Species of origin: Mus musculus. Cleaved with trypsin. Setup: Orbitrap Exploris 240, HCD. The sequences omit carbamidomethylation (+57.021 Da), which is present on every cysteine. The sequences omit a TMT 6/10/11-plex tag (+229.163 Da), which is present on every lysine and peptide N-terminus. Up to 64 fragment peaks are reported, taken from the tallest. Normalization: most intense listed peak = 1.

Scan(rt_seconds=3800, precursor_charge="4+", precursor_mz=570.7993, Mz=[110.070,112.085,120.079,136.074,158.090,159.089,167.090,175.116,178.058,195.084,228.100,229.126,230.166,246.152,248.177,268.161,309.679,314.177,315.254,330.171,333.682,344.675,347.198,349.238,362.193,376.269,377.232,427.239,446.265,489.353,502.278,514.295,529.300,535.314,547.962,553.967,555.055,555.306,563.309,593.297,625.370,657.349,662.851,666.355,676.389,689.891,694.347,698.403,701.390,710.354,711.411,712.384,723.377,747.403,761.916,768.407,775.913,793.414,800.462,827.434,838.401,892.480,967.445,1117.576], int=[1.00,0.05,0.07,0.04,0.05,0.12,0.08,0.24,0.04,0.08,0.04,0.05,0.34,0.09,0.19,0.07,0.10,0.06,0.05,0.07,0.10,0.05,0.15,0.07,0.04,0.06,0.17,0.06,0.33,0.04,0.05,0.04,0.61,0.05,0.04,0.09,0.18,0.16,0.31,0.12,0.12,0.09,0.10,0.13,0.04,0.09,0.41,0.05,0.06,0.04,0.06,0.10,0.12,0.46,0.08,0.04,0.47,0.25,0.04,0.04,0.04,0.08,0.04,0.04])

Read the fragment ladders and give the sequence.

Neutral precursor mass: 2279.168 Da, from m/z 570.7993 at charge 4+.

y ions in order from the C-terminus, measured from water plus a proton (19.018):
y1 175.116: +156.098 = R
y2 246.152: +71.036 = A
y3 347.198: +101.046 = T
y4 446.265: +99.067 = V
y5 593.297: +147.032 = M(+15.99)
Last y ion to whole peptide (MH+): 1686.88 = an open gap

Starting from a proton (1.007), the b series reads from the N-terminus:
b1 377.232: +376.225 = F with the terminal +229.16
b2 563.309: +186.077 = W
b3 694.347: +131.038 = M
b4 793.414: +99.067 = V
b5 892.480: +99.066 = V

Joining the ladders at b 892.480 and y 593.297: 795.41 = an open gap

Combined: FWMVV[gap 795.41]M[Oxidation]VTAR. These steps give only the mass of each gap.

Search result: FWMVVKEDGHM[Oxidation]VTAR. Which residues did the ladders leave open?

K[TMT6plex]EDGH weighs 795.408, for the gap of 795.41.
Calculated mass 2279.196 Da; observed 2279.168 Da.

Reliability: 0.99
Peak identities: 110.070 [immonium H]; 112.085 [immonium R-NH3]; 120.079 [immonium F]; 158.090 [y1-NH3]; 159.089 [immonium W]; 167.090 [int(GH-CO)]; 175.116 [y1]; 195.084 [int(GH)]; 229.126 [y2-NH3]; 230.166 [cleaved tag]; 246.152 [y2]; 330.171 [y3-NH3]; 347.198 [y3]; 349.238 [a1]; 377.232 [b1]; 446.265 [y4]; 529.300 [y5-CH4SO]; 535.314 [a2]; 563.309 [b2]; 593.297 [y5]; 625.370 [b6²⁺]; 666.355 [a3]; 689.891 [b7²⁺]; 694.347 [b3]; 701.390 [int(VKED)]; 723.377 [y7-CH4SO]; 747.403 [b8²⁺]; 775.913 [b9²⁺]; 793.414 [b4]; 838.401 [y8-CH4SO]; 892.480 [b5]; 967.445 [y9-CH4SO]